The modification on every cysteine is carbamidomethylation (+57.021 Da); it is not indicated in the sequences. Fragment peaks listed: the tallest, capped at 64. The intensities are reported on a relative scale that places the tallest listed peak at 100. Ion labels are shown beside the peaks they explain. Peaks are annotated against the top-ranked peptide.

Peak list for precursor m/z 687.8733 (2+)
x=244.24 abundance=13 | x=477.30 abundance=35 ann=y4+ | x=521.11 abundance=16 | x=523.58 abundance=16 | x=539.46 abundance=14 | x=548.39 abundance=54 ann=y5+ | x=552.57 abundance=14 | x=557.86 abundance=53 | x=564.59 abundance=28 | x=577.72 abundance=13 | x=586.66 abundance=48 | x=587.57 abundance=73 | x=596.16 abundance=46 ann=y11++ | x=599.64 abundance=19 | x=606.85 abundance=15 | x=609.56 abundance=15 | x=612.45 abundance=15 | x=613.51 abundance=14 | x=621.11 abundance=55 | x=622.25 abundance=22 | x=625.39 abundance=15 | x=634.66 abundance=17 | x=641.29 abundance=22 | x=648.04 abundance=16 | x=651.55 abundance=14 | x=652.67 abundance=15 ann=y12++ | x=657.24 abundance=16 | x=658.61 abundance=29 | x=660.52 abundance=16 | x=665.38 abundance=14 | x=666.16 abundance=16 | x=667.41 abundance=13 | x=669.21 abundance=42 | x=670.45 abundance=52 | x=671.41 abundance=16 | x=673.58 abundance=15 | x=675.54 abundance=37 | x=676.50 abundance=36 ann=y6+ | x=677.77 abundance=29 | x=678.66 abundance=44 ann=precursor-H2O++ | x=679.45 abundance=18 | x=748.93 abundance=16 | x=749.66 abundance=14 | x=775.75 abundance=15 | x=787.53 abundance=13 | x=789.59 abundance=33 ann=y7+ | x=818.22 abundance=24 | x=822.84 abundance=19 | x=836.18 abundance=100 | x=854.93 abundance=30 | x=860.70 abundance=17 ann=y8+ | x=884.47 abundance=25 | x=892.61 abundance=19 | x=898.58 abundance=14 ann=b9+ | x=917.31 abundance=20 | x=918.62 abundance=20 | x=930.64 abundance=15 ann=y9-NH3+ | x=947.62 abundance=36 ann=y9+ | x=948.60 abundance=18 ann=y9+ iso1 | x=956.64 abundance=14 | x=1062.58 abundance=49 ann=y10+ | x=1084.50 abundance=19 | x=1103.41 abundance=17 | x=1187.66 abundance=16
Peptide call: ALQDSALKAWSGK (confident, 99%)
PTMs: none
Molecular formula: C61H99N17O19
Theoretical neutral mass: 1373.7303 Da
Backbone bonds with an ion: 9 of 12
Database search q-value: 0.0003
Protein: Fructose-bisphosphate aldolase (DLJ82_2169, A0A2Z4YGZ9)
Species: Rhizobium leguminosarum

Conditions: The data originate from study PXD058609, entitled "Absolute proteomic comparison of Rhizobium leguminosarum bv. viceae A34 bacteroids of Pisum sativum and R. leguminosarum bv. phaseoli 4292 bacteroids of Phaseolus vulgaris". Bacteroid proteomes of near isogenic Rhizobium leguminosarum strains were compared between pea nodules (bv. viciae A34) and common bean nodules (bv. phaseoli 4292). Absolute protein abundance was measured with a Hi3 spike-in standard, using three biological replicates each run three times. Proteolysis was carried out with trypsin. For these measurements the instrument was LTQ Orbitrap and fragmentation was done by CID. Fragment tolerance: 0.5 m/z.